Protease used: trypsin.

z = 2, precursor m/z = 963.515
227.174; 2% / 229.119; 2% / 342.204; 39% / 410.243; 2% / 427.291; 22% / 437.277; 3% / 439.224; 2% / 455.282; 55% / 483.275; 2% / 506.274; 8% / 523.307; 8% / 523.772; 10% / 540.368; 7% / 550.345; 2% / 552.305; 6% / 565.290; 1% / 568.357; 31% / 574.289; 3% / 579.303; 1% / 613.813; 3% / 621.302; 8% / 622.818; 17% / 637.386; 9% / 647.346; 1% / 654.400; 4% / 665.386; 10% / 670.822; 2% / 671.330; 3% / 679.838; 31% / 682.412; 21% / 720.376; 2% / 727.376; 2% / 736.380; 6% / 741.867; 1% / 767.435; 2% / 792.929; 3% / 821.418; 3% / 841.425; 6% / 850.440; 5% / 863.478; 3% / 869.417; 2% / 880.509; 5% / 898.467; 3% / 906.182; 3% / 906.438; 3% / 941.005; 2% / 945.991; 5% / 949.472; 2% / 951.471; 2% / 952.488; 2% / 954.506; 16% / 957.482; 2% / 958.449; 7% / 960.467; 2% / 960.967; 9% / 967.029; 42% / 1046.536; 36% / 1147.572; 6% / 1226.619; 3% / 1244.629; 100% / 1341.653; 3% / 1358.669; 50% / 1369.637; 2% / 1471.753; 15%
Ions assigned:
y4	506.274
y5 +D	621.302
y6 +V	720.376
y7 +T	821.418
y8 +Q	949.472
y9 +P	1046.536
y9²⁺	523.772
y10 +T	1147.572
y10²⁺	574.289
y11 +P	1244.629
y11²⁺	622.818
y12 +N	1358.669
y12²⁺	679.838
y13 +I	1471.753
y13²⁺	736.380
y14²⁺ +I	792.929
y15²⁺ +D	850.440
b2 +LI	227.174
b3 +D	342.204
b4 +I	455.282
b6 +IN	682.412
b8 +PT	880.509
y10-H2O²⁺	565.290
y11-H2O	1226.619
y11-H2O²⁺	613.813
y12-NH3	1341.653
y12-H2O²⁺	670.822
y12-NH3²⁺	671.330
y13-H2O²⁺	727.376
y15-H2O²⁺	841.425
y16-NH3²⁺	898.467
b4-H2O	437.277
b6-NH3	665.386
b8-NH3	863.478
a4	427.291
parent-H2O²⁺	954.506
ID internal	229.119
Interpretation: LIDIINPTPQTVDSLMR (0.99)
Formula: C84H144N22O27S
Monoisotopic mass: 1925.0292 Da
Explained intensity: 76%
Cleavages seen: 12 of 16
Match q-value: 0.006
Stretches of unproven order: S14-R17